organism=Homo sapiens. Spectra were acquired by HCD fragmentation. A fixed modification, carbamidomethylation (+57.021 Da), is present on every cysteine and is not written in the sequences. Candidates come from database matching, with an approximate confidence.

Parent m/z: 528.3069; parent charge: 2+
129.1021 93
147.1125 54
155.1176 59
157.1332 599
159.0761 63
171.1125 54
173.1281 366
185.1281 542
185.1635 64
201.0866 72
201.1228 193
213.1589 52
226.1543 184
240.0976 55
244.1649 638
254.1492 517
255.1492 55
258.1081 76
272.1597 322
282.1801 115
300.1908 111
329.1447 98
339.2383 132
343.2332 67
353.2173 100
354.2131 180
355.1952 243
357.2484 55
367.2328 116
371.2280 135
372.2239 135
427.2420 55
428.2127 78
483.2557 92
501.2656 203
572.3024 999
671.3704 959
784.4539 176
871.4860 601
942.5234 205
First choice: IASLVAEQPK
Assignment confidence: confident
PTMs: none
Calculated mass: 1054.6023 Da
Mass error: -2.9 ppm
Matched intensity: 95%
Bonds covered: 9 of 9
Protein: Sorting nexin-9 (SNX9, Q9Y5X1)
Position in protein: 474-483
Species: Homo sapiens
Measured neutral mass: 1054.599 Da
Stretches of unproven order: none
Peak identities: 129.1021 (y1-18), 147.1125 (y1), 157.1332 (a2), 159.0761 (int. AS), 171.1125 (int. VA), 173.1281 (int. SL-28), 185.1281 (b2), 185.1635 (int. LV-28), 201.0866 (int. AE), 201.1228 (int. SL), 213.1589 (int. LV), 226.1543 (y2-18), 240.0976 (int. EQ-18), 244.1649 (y2), 254.1492 (b3-18), 258.1081 (int. EQ), 272.1597 (b3), 282.1801 (int. SLV-18), 300.1908 (int. SLV), 329.1447 (int. AEQ), 354.2131 (y3-18), 355.1952 (y3-17), 367.2328 (b4-18), 371.2280 (int. ASLV), 372.2239 (y3), 427.2420 (y8-18^2), 428.2127 (int. VAEQ), 483.2557 (y4-18), 501.2656 (y4), 572.3024 (y5), 671.3704 (y6), 784.4539 (y7), 871.4860 (y8), 942.5234 (y9)